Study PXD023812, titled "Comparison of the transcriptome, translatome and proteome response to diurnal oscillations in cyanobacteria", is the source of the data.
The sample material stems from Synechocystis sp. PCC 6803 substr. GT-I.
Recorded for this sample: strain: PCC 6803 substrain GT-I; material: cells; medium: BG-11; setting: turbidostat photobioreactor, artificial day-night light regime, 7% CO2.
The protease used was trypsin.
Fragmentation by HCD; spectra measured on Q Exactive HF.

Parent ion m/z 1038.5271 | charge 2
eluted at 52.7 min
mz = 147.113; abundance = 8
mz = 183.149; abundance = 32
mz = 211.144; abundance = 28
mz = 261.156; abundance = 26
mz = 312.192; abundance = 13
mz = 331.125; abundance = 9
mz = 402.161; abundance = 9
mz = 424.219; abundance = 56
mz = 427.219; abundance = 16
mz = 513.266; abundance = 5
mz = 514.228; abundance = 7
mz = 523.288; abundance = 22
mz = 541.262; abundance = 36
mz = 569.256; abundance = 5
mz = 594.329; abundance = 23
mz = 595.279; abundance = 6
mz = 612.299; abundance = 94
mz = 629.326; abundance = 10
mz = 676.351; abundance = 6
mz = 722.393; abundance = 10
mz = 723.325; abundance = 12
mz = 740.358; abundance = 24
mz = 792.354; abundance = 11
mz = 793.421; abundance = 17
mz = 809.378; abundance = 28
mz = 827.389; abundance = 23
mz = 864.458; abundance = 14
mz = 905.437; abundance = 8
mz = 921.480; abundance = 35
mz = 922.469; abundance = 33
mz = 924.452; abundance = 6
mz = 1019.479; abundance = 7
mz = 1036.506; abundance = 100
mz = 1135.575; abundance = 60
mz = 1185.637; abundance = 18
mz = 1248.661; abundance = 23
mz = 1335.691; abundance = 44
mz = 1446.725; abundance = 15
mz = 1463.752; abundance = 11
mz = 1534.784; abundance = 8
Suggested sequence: none found
Observed mass: 2075.040 Da